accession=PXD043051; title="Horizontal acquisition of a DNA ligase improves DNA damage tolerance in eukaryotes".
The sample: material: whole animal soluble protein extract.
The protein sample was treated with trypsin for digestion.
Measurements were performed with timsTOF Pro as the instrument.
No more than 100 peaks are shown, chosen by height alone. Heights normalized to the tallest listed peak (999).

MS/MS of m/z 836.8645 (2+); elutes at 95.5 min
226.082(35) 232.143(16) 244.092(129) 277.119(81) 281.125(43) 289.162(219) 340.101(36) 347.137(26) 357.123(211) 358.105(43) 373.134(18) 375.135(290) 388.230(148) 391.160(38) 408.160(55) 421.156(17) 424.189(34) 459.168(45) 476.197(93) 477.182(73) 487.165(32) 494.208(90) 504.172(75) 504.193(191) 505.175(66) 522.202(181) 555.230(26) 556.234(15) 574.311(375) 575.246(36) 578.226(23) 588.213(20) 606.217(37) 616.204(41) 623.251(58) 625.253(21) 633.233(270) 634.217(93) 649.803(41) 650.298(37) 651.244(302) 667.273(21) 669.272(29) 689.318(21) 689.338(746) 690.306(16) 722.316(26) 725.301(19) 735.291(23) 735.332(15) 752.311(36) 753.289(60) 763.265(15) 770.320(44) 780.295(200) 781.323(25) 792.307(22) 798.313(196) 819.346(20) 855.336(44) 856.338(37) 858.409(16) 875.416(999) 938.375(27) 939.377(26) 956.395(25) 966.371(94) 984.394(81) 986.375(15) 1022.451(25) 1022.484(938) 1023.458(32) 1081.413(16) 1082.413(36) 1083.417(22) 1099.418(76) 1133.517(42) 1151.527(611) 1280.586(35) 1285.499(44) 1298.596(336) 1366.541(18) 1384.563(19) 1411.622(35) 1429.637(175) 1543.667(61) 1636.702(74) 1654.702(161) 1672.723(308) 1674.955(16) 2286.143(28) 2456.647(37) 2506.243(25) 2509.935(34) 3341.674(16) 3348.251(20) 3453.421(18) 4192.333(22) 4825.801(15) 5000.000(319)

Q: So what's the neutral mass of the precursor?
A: Evaluating 2 × (m/z − 1.00728) gives 1671.714 Da.

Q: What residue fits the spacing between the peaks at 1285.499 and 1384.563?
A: It works out to 99.064, which fits valine (V) (residue mass 99.068).

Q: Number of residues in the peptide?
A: Its length is 13 residues.

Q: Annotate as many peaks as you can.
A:
y2	232.14
y3	289.16
y4	388.23
y5	574.31
y6	689.34
y7	875.42
y8	1022.48
y9	1151.53
y10	1298.60
y10++	649.80
y11	1429.64
y12	1543.67
b2	244.09
b3	375.14
b4	522.20
b5	651.24
b6	798.31
b7	984.39
b8	1099.42
b9	1285.50
b10	1384.56
y9-H2O	1133.52
y10-H2O	1280.59
y11-H2O	1411.62
b2-H2O	226.08
b3-H2O	357.12
b3-NH3	358.11
b4-H2O	504.19
b5-H2O	633.23
b5-NH3	634.22
b6-H2O	780.30
b8-H2O	1081.41
a3	347.14
a4	494.21
a5	623.25
a6	770.32
a7	956.40
parent	1672.72
FE internal	277.12
MFE internal	408.16
FEF internal	424.19
MFEF internal	555.23
EFWD internal	578.23
MFEF internal isotope	556.23

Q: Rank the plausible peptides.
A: ENMFEFWDWVGGR - 0.99

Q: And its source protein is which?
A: Glucose-6-phosphate isomerase (EDS130_LOCUS468, A0A813MJI7, Adineta ricciae), residues 262 to 274; the same sequence is also encoded elsewhere (other genes: 5).

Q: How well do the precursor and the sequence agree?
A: theoretical_mz=836.8643; error=+0.3 ppm.

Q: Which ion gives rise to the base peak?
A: m/z: 875.416 | Ion: y7 | Description: the last 7 residues (WDWVGGR), charge 1+